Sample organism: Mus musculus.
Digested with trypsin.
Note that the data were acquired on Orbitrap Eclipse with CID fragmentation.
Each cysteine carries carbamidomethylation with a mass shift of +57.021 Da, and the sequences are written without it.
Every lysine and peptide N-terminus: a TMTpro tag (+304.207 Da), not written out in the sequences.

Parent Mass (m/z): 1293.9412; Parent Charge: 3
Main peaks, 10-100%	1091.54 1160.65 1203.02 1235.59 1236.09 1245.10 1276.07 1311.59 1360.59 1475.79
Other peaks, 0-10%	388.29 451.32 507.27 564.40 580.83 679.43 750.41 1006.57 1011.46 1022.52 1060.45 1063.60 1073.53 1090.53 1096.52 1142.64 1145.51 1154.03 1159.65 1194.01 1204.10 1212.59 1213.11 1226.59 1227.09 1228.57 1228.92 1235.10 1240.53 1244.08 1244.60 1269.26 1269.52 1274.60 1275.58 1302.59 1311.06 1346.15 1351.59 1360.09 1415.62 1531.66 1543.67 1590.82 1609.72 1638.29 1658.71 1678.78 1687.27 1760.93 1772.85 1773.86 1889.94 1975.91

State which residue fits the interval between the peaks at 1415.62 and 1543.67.
The spacing of 128.05 matches glutamine (Q), whose residue mass is 128.06.

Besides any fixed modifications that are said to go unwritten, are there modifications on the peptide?
Yes, it carries phosphorylation on S8.

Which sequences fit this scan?
- SDSRASNS[+79.9663]PEQSSCLEGLDSEVPGPTEDLK: firm, 98%

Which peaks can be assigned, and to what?
- 451.32: y1
- 564.40: y2
- 679.43: y3
- 1006.57: y6
- 1063.60: y7
- 1160.65: y8
- 580.83: y8++
- 1475.79: y11
- 1590.82: y12
- 1760.93: y14
- 1346.15: y22++
- 1687.27: y28++
- 507.27: b2
- 750.41: b4
- 1022.52: b7
- 1415.62: b10
- 1543.67: b11
- 1060.45: b16++
- 1145.51: b18++
- 1203.02: b19++
- 1311.06: b21++
- 1360.59: b22++
- 1658.71: b28++
- 1142.64: y8-H2O
- 1073.53: y17-NH3++
- 1638.29: y28-H3PO4++
- 1091.54: b8-H3PO4
- 1011.46: b16-H3PO4++
- 1096.52: b18-H3PO4++
- 1154.03: b19-H3PO4++
- 1194.01: b19-H2O++
- 1311.59: b22-H3PO4++
- 1351.59: b22-H2O++
- 1609.72: b28-H3PO4++